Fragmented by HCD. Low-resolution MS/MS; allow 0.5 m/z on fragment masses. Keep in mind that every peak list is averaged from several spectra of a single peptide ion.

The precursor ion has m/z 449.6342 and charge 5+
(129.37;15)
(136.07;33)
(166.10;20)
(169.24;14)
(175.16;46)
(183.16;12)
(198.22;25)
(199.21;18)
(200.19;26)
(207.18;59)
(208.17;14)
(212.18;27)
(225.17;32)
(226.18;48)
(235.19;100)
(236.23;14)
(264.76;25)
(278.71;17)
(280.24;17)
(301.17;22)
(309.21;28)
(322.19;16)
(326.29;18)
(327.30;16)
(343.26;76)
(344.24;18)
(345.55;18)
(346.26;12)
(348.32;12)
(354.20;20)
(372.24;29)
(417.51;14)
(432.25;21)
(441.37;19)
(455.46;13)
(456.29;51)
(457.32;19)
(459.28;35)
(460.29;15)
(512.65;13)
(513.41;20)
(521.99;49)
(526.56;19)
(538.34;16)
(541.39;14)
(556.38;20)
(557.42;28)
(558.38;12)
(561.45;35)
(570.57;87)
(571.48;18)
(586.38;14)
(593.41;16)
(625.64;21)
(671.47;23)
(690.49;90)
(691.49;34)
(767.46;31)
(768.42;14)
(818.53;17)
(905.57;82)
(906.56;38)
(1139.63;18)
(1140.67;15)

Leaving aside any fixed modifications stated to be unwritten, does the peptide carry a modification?
Modifications to report: none.

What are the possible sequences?
AYHSPPNLPQPHSQPHLPAR (confidence 99%)

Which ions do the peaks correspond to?
175.16: y(1), 343.26: y(3), 456.29: y(4), 593.41: y(5), 690.49: y(6), 818.53: y(7), 905.57: y(8), 521.99: y(9)^2+, 1139.63: y(10), 570.57: y(10)^2+, 235.19: b(2), 372.24: b(3), 459.28: b(4), 556.38: b(5), 278.71: b(5)^2+, 767.46: b(7), 326.29: y(3)-NH3, 354.20: b(3)-H2O, 538.34: b(5)-H2O, 207.18: a(2), 136.07: immonium Y, 457.32: y(4) isotope, 460.29: b(4) isotope, 691.49: y(6) isotope, 768.42: b(7) isotope, 906.56: y(8) isotope, 1140.67: y(10) isotope

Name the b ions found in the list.
b2, b3, b4, b5 and b7.

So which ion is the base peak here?
The signal at m/z 235.19 corresponds to b(2), namely the first 2 residues (AY), charge 1+.

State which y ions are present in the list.
y1, y3, y4, y5, y6, y7, y8, y9 and y10.